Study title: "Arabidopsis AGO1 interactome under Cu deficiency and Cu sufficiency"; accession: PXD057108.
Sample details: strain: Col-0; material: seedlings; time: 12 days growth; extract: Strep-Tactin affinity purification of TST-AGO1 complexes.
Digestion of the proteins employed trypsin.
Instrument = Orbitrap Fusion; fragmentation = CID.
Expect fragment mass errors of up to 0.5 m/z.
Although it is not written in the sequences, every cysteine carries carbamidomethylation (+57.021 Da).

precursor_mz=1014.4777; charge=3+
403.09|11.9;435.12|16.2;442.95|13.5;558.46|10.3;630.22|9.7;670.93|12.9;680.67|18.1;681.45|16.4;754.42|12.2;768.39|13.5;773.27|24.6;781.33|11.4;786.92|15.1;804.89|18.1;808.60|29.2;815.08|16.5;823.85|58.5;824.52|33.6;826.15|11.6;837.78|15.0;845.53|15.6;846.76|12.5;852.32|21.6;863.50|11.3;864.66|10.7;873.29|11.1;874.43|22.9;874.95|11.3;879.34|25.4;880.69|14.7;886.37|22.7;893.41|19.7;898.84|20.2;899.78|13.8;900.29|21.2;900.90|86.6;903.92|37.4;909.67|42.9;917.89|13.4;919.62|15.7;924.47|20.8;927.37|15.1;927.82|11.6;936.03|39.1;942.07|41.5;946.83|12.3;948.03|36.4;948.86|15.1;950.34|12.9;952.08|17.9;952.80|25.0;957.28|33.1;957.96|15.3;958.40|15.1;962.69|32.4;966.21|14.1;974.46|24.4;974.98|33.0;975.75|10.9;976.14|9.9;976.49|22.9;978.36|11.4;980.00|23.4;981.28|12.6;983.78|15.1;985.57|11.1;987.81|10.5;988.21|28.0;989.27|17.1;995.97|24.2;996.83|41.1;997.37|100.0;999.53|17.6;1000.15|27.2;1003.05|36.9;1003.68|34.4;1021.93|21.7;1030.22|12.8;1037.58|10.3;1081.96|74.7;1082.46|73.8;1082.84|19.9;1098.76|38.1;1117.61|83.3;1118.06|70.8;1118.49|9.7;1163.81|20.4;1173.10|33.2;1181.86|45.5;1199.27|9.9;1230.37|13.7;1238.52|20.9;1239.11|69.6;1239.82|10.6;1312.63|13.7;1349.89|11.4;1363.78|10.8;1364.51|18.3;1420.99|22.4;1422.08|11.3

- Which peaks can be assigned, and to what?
    781.33 y7
  1037.58 y9
  773.27 y14^2
  823.85 y15^2
  974.46 y18^2
  1081.96 y20^2
  1117.61 y21^2
  1181.86 y22^2
  1238.52 y23^2
  1363.78 y25^2
  948.03 y26^3
  403.09 b4
  879.34 b8
  1003.05 b19^2
  909.67 y8 or y25^3

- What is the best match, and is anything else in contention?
  SLDSYNQASQTTVTGQAHDQQVQNGHAR
P(correct): 0.99